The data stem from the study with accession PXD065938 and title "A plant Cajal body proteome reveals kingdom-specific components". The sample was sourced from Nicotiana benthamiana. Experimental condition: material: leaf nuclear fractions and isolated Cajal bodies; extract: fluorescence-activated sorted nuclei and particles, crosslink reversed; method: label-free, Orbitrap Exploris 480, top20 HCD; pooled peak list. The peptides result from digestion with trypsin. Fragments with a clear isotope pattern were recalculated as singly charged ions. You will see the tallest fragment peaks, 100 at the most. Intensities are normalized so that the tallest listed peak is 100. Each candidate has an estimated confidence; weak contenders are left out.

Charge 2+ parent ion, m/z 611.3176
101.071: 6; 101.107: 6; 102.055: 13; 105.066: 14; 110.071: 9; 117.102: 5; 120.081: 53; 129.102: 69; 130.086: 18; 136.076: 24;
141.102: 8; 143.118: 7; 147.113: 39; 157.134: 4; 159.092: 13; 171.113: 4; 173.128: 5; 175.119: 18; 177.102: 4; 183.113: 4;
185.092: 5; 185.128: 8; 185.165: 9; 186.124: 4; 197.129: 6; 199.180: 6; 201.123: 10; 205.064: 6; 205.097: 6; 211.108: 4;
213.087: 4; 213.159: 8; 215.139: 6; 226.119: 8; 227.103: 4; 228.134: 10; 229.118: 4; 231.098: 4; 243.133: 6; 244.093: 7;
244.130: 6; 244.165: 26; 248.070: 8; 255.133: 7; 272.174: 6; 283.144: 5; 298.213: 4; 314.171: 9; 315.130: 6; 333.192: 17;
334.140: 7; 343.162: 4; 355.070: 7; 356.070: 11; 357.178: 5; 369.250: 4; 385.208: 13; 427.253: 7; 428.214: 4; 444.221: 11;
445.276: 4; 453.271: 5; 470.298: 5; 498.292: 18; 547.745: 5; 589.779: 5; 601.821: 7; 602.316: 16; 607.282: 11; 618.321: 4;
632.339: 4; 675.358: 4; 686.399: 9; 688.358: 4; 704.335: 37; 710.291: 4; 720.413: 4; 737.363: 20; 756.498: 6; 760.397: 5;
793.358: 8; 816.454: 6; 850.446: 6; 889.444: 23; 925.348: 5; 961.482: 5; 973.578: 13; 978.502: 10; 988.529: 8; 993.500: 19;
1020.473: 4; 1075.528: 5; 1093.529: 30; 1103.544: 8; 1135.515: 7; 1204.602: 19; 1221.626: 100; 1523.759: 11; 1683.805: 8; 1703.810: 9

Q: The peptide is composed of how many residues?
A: The peptide is 9 residues long.

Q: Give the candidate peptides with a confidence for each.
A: {"KDQIFQEWK": "almost certain"}

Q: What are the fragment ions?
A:
101.071 imm(Q)
101.107 a1
102.055 imm(E)
120.081 imm(F)
129.102 y1-H2O
130.086 y1-NH3
147.113 y1
159.092 imm(W)
226.119 b2-H2O
227.103 b2-NH3
244.130 b2
333.192 y2
357.178 int DQI
444.221 y3-H2O
602.316 prec-H2O^2
632.339 b5
737.363 y5
760.397 b6
850.446 y6
889.444 b7
961.482 y7-NH3
978.502 y7
1075.528 b8
1093.529 y8
1221.626 prec

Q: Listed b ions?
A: b2, b5, b6, b7 and b8.

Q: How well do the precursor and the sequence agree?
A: We calculate m/z 611.3168, so the error is +1.4 ppm.

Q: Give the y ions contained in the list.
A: y1, y2, y5, y6, y7 and y8.